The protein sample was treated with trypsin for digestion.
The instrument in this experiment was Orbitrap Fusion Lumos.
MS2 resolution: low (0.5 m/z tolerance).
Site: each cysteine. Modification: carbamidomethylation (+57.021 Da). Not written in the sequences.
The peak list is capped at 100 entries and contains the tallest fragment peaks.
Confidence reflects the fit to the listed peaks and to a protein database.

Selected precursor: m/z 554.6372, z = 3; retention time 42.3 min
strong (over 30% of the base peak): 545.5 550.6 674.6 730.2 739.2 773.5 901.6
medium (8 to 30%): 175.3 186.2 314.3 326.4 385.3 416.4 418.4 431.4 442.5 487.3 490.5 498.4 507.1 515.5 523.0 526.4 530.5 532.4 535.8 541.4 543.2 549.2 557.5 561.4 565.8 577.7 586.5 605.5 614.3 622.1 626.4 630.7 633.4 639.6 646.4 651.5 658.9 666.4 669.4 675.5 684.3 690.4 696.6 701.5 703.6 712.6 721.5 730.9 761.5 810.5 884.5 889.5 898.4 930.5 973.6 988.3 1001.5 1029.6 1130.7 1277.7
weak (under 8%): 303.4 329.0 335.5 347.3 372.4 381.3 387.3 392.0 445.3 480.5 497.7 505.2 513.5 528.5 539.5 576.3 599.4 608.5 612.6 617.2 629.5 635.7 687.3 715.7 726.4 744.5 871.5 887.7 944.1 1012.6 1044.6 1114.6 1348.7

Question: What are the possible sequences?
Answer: GKQAFTQQVEELKR, probability 0.99

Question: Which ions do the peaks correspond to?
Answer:
  674.6 y5
  739.2 y12^2
  773.5 y6
  545.5 y4
  550.6 b10-H2O^2
  901.6 y7
  639.6 y10^2
  532.4 b5
  565.8 y9^2
  186.2 b2
  889.5 b8
  675.5 y5 13C
  1130.7 y9
  761.5 b7
  884.5 y7-NH3
  1029.6 y8
  515.5 y8^2
  442.5 y7-H2O^2
  633.4 b6
  1277.7 y10
  416.4 y3
  314.3 b3
  175.3 y1
  385.3 b4
  445.3 b8^2
  871.5 b8-H2O
  1348.7 y11
  387.3 y6^2
  1012.6 y8-NH3
  372.4 b7-H2O^2
  303.4 y2
  381.3 b7^2

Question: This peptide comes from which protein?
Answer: Myosin-4-like (LOC110075059, A0ABM5FM93), residues 1307 to 1320; it is shared, with other genes numbering 1.

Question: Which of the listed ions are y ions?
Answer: y1, y2, y3, y4, y5, y6, y7, y8, y9, y10, y11 and y12.

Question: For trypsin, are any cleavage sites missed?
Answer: 2, after K2 and K13.